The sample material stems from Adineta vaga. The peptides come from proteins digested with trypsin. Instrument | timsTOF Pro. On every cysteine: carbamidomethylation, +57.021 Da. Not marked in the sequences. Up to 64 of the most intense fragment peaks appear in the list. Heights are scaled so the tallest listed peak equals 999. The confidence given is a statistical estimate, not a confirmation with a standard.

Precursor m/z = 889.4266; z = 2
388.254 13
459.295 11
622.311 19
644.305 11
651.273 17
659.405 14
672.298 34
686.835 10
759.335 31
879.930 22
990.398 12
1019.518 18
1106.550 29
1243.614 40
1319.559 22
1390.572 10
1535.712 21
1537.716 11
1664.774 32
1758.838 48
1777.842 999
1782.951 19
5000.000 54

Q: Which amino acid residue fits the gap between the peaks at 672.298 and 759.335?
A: The residue mass of serine (S) is 87.032, which matches the gap of 87.037.

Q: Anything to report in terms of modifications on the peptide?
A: No reportable modification.

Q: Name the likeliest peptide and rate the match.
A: {"LEYEHSCAELSALQK": 0.99}

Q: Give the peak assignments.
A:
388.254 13 y3
459.295 11 y4
622.311 19 y11(2+)
644.305 11 a5
651.273 17 b11-H2O(2+)
659.405 14 y6
672.298 34 b5
686.835 10 y12(2+)
759.335 31 b6
879.930 22 none
990.398 12 b8
1019.518 18 y9
1106.550 29 y10
1243.614 40 y11
1319.559 22 b11
1390.572 10 b12
1535.712 21 y13
1537.716 11 none
1664.774 32 y14
1758.838 48 none
1777.842 999 p
1782.951 19 none
5000.000 54 none

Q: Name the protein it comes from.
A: Uncharacterized protein (IZO911_LOCUS15049, A0A814D0Z2, Adineta steineri), residues 772 to 786; the same sequence is also encoded elsewhere (other genes: 5).

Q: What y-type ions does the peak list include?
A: y3, y4, y6, y9, y10, y11, y12, y13 and y14.